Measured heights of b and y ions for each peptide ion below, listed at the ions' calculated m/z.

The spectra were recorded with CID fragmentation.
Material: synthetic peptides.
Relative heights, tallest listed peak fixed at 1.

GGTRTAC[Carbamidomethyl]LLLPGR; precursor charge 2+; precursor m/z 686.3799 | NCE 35
(216.098 : 0.01) [b3]
(232.140 : 0.02) [y2]
(329.193 : 0.59) [y3]
(334.726 : 0.01) [y6(2+)]
(372.199 : 0.10) [b4]
(409.203 : 0.04) [b8(2+)]
(442.277 : 0.30) [y4]
(450.260 : 0.01) [y8(2+)]
(473.247 : 0.05) [b5]
(500.784 : 0.03) [y9(2+)]
(522.287 : 0.03) [b10(2+)]
(544.284 : 0.04) [b6]
(555.361 : 0.23) [y5]
(570.813 : 0.08) [b11(2+)]
(578.835 : 0.06) [y10(2+)]
(599.324 : 0.05) [b12(2+)]
(629.358 : 0.12) [y11(2+)]
(657.869 : 0.28) [y12(2+)]
(668.445 : 0.86) [y6]
(704.314 : 0.04) [b7]
(817.398 : 0.14) [b8]
(828.476 : 0.24) [y7]
(899.513 : 0.29) [y8]
(930.483 : 0.33) [b9]
(1000.561 : 0.40) [y9]
(1043.567 : 1.00) [b10]
(1140.619 : 0.03) [b11]
(1197.641 : 0.20) [b12]
(1257.710 : 0.01) [y11]

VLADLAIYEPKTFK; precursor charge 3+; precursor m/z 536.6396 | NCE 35
(198.118 : 0.01) [y3(2+)]
(213.160 : 0.11) [b2]
(284.197 : 0.01) [b3]
(294.181 : 0.01) [y2]
(310.692 : 0.01) [y5(2+)]
(375.213 : 0.01) [y6(2+)]
(395.229 : 0.01) [y3]
(399.224 : 0.01) [b4]
(456.745 : 0.01) [y7(2+)]
(512.308 : 0.01) [b5]
(513.287 : 0.01) [y8(2+)]
(523.324 : 0.01) [y4]
(548.805 : 0.03) [y9(2+)]
(583.345 : 0.01) [b6]
(605.348 : 0.03) [y10(2+)]
(607.345 : 0.01) [b11(2+)]
(620.377 : 0.01) [y5]
(662.861 : 0.05) [y11(2+)]
(696.429 : 0.01) [b7]
(698.380 : 1.00) [y12(2+)]
(731.403 : 0.01) [b13(2+)]
(749.419 : 0.01) [y6]
(754.922 : 0.19) [y13(2+)]
(859.492 : 0.01) [b8]
(912.483 : 0.01) [y7]
(988.535 : 0.01) [b9]
(1025.567 : 0.01) [y8]
(1096.604 : 0.01) [y9]
(1209.688 : 0.01) [y10]
(1314.730 : 0.01) [b12]

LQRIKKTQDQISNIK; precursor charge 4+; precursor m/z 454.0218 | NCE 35
(147.113 : 0.06) [y1]
(199.629 : 0.01) [b3(2+)]
(213.815 : 0.01) [b5(3+)]
(231.140 : 0.02) [y4(2+)]
(242.150 : 0.09) [b2]
(256.171 : 0.01) [b4(2+)]
(256.513 : 0.01) [b6(3+)]
(260.197 : 0.07) [y2]
(287.682 : 0.05) [y5(2+)]
(290.196 : 0.01) [b7(3+)]
(320.219 : 0.03) [b5(2+)]
(332.882 : 0.02) [b8(3+)]
(351.711 : 0.02) [y6(2+)]
(371.224 : 1.00) [b9(3+)]
(374.240 : 0.07) [y3]
(384.266 : 0.03) [b6(2+)]
(392.219 : 0.01) [y10(3+)]
(398.251 : 0.05) [b3]
(413.910 : 0.39) [b10(3+)]
(434.790 : 0.10) [b7(2+)]
(434.917 : 0.10) [y11(3+)]
(461.272 : 0.88) [y4]
(473.254 : 0.05) [y8(2+)]
(480.616 : 0.03) [b12(3+)]
(498.819 : 0.19) [b8(2+)]
(511.335 : 0.04) [b4]
(518.630 : 0.11) [b13(3+)]
(523.777 : 0.01) [y9(2+)]
(524.646 : 0.19) [y13(3+)]
(556.325 : 0.34) [b14(3+)]
(556.333 : 0.34) [b9(2+)]
(567.332 : 0.55) [y14(3+)]
(574.356 : 0.78) [y5]
(587.825 : 0.07) [y10(2+)]
(620.362 : 0.68) [b10(2+)]
(639.430 : 0.05) [b5]
(651.872 : 0.03) [y11(2+)]
(676.904 : 0.11) [b11(2+)]
(702.414 : 0.21) [y6]
(708.414 : 0.01) [y12(2+)]
(720.420 : 0.05) [b12(2+)]
(767.525 : 0.01) [b6]
(777.442 : 0.21) [b13(2+)]
(786.465 : 0.01) [y13(2+)]
(817.441 : 0.02) [y7]
(850.494 : 0.01) [y14(2+)]
(868.573 : 0.01) [b7]
(945.500 : 0.01) [y8]
(1046.548 : 0.01) [y9]
(1111.658 : 0.01) [b9]
(1352.801 : 0.01) [b11]

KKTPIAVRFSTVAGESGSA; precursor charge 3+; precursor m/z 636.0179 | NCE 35
(228.152 : 0.01) [b4(2+)]
(234.108 : 0.01) [y3]
(257.197 : 0.02) [b2]
(320.213 : 0.01) [b6(2+)]
(321.140 : 0.04) [y4]
(358.245 : 0.02) [b3]
(447.798 : 0.13) [b8(2+)]
(450.183 : 0.05) [y5]
(455.298 : 0.03) [b4]
(507.205 : 0.10) [y6]
(568.382 : 0.10) [b5]
(578.242 : 0.16) [y7]
(584.783 : 0.08) [y12(2+)]
(615.372 : 0.18) [b11(2+)]
(639.419 : 0.03) [b6]
(664.906 : 0.48) [b12(2+)]
(669.836 : 0.04) [y14(2+)]
(677.310 : 0.08) [y8]
(700.425 : 0.32) [b13(2+)]
(728.935 : 0.19) [b14(2+)]
(738.487 : 0.10) [b7]
(778.358 : 0.07) [y9]
(793.457 : 1.00) [b15(2+)]
(825.428 : 0.05) [y17(2+)]
(836.973 : 0.24) [b16(2+)]
(865.390 : 0.73) [y10]
(865.483 : 0.73) [b17(2+)]
(889.476 : 0.06) [y18(2+)]
(894.588 : 0.02) [b8]
(908.999 : 0.23) [b18(2+)]
(1012.458 : 0.04) [y11]
(1041.657 : 0.01) [b9]
(1128.689 : 0.01) [b10]
(1168.559 : 0.01) [y12]
(1229.736 : 0.01) [b11]
(1267.628 : 0.01) [y13]
(1338.665 : 0.01) [y14]
(1451.749 : 0.01) [y15]

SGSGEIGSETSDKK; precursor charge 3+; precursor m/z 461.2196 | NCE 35
(138.108 : 0.02) [y2(2+)]
(145.061 : 0.07) [b2]
(147.113 : 0.02) [y1]
(195.621 : 0.01) [y3(2+)]
(232.093 : 0.03) [b3]
(239.137 : 0.01) [y4(2+)]
(275.208 : 0.15) [y2]
(289.661 : 0.02) [y5(2+)]
(354.182 : 0.02) [y6(2+)]
(390.235 : 0.03) [y3]
(397.698 : 0.02) [y7(2+)]
(418.157 : 0.04) [b5]
(426.209 : 0.21) [y8(2+)]
(477.267 : 0.02) [y4]
(482.751 : 0.20) [y9(2+)]
(531.241 : 0.02) [b6]
(547.272 : 0.07) [y10(2+)]
(575.783 : 0.33) [y11(2+)]
(578.314 : 0.07) [y5]
(588.262 : 0.01) [b7]
(619.299 : 1.00) [y12(2+)]
(647.810 : 0.23) [y13(2+)]
(675.294 : 0.01) [b8]
(707.357 : 0.01) [y6]
(794.389 : 0.01) [y7]
(804.337 : 0.01) [b9]
(851.411 : 0.01) [y8]
(905.385 : 0.01) [b10]
(964.495 : 0.01) [y9]
(992.417 : 0.01) [b11]
(1107.444 : 0.01) [b12]

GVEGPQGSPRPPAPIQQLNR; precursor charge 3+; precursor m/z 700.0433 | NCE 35
(286.140 : 0.02) [b3]
(289.162 : 0.01) [y2]
(329.685 : 0.01) [y5(2+)]
(343.161 : 0.03) [b4]
(386.227 : 0.01) [y6(2+)]
(402.246 : 0.01) [y3]
(434.754 : 0.09) [y7(2+)]
(440.214 : 0.01) [b5]
(470.272 : 0.01) [y8(2+)]
(483.244 : 0.02) [b10(2+)]
(530.305 : 0.02) [y4]
(567.325 : 0.14) [y10(2+)]
(568.273 : 0.10) [b6]
(580.296 : 0.13) [b12(2+)]
(615.815 : 0.06) [b13(2+)]
(625.294 : 0.06) [b7]
(645.375 : 0.02) [y11(2+)]
(658.363 : 0.03) [y5]
(664.341 : 0.03) [b14(2+)]
(693.902 : 0.33) [y12(2+)]
(712.326 : 0.04) [b8]
(720.883 : 0.02) [b15(2+)]
(737.418 : 0.37) [y13(2+)]
(765.929 : 1.00) [y14(2+)]
(771.447 : 0.01) [y6]
(784.913 : 0.02) [b16(2+)]
(809.379 : 0.01) [b9]
(829.958 : 0.10) [y15(2+)]
(848.942 : 0.01) [b17(2+)]
(868.500 : 0.05) [y7]
(878.484 : 0.70) [y16(2+)]
(905.484 : 0.01) [b18(2+)]
(906.995 : 0.93) [y17(2+)]
(939.537 : 0.01) [y8]
(962.505 : 0.12) [b19(2+)]
(965.480 : 0.03) [b10]
(971.516 : 0.33) [y18(2+)]
(1036.590 : 0.01) [y9]
(1062.533 : 0.01) [b11]
(1133.643 : 0.05) [y10]
(1159.585 : 0.01) [b12]
(1230.623 : 0.02) [b13]